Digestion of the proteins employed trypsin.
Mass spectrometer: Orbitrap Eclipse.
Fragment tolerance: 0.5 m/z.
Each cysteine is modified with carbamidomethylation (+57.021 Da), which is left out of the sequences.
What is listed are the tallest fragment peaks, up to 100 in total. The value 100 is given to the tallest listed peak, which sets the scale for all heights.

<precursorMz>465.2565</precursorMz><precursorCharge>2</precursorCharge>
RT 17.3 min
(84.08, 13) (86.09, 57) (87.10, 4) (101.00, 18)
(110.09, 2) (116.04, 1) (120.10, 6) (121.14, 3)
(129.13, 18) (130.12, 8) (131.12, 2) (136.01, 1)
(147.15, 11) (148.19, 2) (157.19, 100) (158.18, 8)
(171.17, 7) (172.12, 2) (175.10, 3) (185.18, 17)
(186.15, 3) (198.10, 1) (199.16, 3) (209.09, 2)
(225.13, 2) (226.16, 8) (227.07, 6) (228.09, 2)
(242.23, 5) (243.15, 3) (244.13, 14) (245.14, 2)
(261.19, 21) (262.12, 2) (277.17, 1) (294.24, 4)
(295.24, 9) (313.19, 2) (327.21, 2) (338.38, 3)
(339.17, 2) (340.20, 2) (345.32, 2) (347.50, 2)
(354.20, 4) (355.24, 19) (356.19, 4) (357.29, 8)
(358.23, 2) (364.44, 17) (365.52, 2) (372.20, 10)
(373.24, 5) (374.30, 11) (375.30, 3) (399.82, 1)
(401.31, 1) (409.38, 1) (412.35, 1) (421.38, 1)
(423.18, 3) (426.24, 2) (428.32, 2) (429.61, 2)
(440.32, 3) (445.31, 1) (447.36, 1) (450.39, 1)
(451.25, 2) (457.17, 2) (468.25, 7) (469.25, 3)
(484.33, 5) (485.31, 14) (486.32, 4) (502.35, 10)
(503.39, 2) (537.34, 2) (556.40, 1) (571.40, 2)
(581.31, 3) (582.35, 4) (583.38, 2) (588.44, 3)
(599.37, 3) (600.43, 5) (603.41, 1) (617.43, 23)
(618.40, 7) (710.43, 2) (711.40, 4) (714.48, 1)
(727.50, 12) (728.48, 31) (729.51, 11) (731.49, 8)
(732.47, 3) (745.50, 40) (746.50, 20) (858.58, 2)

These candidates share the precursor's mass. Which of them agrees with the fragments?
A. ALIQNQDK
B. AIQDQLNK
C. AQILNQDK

Option B, AIQDQLNK. Per candidate, the matched b and y ions number 8 for A, 13 for B and 8 for C.

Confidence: 0.99
Peak annotations: {"y(1)": 147.15, "y(2)": 261.19, "y(3)": 374.30, "y(4)": 502.35, "y(5)": 617.43, "y(6)": 745.50, "b(2)": 185.18, "b(3)": 313.19, "y(1)-H2O": 129.13, "y(2)-NH3": 244.13, "y(3)-NH3": 357.29, "y(4)-H2O": 484.33, "y(4)-NH3": 485.31, "y(5)-H2O": 599.37, "y(5)-NH3": 600.43, "y(6)-H2O": 727.50, "y(6)-NH3": 728.48, "y(6)-H2O(2+)": 364.44, "b(3)-H2O": 295.24, "a(2)": 157.19, "imm(L/I)": 86.09, "y(3)-NH3 M+1": 358.23, "y(3) M+1": 375.30, "y(4)-NH3 M+1": 486.32, "y(4) M+1": 503.39, "y(5) M+1": 618.40, "y(6)-NH3 M+1": 729.51, "y(6) M+1": 746.50}